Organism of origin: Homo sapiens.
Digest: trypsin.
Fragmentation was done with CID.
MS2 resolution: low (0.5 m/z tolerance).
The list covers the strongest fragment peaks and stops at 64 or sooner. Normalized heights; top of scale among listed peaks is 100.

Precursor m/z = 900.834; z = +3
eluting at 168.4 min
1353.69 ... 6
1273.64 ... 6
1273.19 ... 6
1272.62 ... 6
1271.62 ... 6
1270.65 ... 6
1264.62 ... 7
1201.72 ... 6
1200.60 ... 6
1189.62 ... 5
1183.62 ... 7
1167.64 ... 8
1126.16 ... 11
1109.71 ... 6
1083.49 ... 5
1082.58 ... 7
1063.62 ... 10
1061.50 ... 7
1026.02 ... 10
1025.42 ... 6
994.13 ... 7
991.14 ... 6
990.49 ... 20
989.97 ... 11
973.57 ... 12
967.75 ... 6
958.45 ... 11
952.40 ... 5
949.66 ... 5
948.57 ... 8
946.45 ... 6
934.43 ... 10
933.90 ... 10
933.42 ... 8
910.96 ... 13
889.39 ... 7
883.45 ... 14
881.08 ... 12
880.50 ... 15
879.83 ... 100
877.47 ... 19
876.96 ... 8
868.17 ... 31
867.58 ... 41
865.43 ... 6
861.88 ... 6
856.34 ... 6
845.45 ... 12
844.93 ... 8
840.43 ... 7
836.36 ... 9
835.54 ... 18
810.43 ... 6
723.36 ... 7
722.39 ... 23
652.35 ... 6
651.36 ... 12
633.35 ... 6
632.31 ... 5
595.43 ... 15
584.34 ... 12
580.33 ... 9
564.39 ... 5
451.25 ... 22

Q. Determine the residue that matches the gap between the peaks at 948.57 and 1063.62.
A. Peak-to-peak difference 115.05; matches aspartate (D), residue mass 115.03.

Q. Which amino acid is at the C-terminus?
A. K = lysine.

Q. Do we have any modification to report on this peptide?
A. Yes. To be listed: a TMTpro tag on the N-terminus, oxidation on M11 and a TMTpro tag on K19.

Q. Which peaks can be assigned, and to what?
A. 868.17 (b13-H2O²⁺), 722.39 (y4), 451.25 (y1), 990.49 (b15²⁺), 835.54 (y5), 651.36 (y3), 933.90 (b14²⁺), 1026.02 (b16²⁺), 1063.62 (y7), 836.36 (y5 isotope), 580.33 (y2), 948.57 (y6), 876.96 (b13²⁺), 723.36 (y4 isotope), 1183.62 (y8-NH3), 840.43 (b5), 1082.58 (b7), 1200.60 (y8), 865.43 (y13-H2O²⁺), 1201.72 (y8 isotope), 1353.69 (b10), 652.35 (y3 isotope), 1083.49 (b7 isotope), 949.66 (y6 isotope)

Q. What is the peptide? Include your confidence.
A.
1. (tmtpro)-AVAFFLESIAM(ox)HDIIAAEK(tmtpro) - 99%

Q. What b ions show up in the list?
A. b5, b7, b10, b13, b14, b15 and b16.

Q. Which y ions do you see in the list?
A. y1, y2, y3, y4, y5, y6, y7 and y8.

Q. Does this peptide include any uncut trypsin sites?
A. There are none.

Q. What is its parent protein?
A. DNA-dependent protein kinase catalytic subunit (PRKDC, P78527), residues 1293 to 1311.